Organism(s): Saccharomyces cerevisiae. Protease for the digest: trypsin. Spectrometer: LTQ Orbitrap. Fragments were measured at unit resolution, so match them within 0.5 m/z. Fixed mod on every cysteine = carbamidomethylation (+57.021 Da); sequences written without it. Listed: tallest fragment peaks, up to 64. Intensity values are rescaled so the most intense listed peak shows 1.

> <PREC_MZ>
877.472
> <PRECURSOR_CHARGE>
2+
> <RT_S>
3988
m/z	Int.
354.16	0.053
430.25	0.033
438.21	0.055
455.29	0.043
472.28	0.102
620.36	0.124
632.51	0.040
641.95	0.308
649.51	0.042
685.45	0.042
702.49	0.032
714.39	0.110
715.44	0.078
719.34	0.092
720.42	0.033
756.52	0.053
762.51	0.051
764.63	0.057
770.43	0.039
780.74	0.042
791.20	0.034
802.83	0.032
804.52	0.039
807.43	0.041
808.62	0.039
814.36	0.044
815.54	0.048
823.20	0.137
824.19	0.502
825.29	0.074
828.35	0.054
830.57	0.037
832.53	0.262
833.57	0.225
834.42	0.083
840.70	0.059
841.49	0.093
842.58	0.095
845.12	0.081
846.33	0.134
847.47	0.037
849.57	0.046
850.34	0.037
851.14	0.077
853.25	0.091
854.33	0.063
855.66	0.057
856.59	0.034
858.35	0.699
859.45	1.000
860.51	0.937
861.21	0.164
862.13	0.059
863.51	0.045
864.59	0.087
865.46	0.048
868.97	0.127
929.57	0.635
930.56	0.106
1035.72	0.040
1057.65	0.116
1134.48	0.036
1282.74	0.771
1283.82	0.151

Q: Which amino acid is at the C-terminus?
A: The residue is arginine (R).

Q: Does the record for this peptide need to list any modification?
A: No, nothing to report.

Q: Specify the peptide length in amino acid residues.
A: Number of residues: 15.

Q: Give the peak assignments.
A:
455.29	b4-NH3
472.28	b4
620.36	y5
641.95	y11 2+
702.49	y6-NH3
719.34	y6
720.42	y6 isotope
756.52	y13 2+
807.43	b7-H2O
815.54	y7-NH3
832.53	y7
929.57	y8
930.56	y8 isotope
1057.65	y9
1134.48	b10
1282.74	y11
1283.82	y11 isotope

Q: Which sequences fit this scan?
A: NQNDPQKPIVGQIFR (confident)